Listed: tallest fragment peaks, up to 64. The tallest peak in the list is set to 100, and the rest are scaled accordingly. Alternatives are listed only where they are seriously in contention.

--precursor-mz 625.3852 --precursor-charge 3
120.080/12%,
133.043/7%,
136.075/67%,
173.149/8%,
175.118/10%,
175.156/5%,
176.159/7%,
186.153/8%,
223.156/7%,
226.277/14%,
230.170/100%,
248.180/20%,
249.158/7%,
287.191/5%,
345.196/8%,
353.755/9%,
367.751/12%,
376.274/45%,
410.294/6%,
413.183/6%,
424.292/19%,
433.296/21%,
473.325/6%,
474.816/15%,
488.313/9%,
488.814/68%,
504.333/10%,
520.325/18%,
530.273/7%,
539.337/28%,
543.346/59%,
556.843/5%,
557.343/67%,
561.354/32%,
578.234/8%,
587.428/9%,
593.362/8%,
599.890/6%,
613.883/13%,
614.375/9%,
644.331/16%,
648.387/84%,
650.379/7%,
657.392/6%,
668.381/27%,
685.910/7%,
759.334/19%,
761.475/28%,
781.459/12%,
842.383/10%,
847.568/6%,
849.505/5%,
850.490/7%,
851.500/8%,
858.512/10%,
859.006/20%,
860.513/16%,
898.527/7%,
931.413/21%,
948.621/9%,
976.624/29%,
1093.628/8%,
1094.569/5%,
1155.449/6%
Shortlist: {"(+229.16)-K(+229.16)FLEHLSGAGK(+229.16)": 0.99}
Mods: a TMT 6/10/11-plex tag on the N-terminus, a TMT 6/10/11-plex tag on K1 and a TMT 6/10/11-plex tag on K11; Formula: C78[13C]12H147N18[15N]3O21; Explained intensity: 55%; Bonds covered: 10 of 10; Protein match: ATP-dependent 6-phosphofructokinase, platelet type (PFKP, Q01813); Protein's organism: Homo sapiens; Measured neutral mass: 1873.134 Da
Peaks accounted for: 230.17 tag ion, 648.39 y5, 488.81 b4++, 557.34 b5++, 543.35 y4-H2O, 376.27 y1, 561.35 y4, 976.62 b4, 761.48 y6, 433.30 y2, 424.29 b3++, 613.88 b6++, 120.08 immonium F, 367.75 b2++, 504.33 y3, 587.43 b1, 948.62 a4, 898.53 y7, 685.91 b8++, 847.57 b3

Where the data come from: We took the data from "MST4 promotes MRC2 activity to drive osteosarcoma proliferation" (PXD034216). Taxon: Homo sapiens. Experimental condition: strain: SaOS-2; material: osteosarcoma cells; tmt mix: MST4 overexpression and empty vector control, three replicates each. The sample was digested using trypsin. Recorded with HCD fragmentation (instrument: Orbitrap Fusion).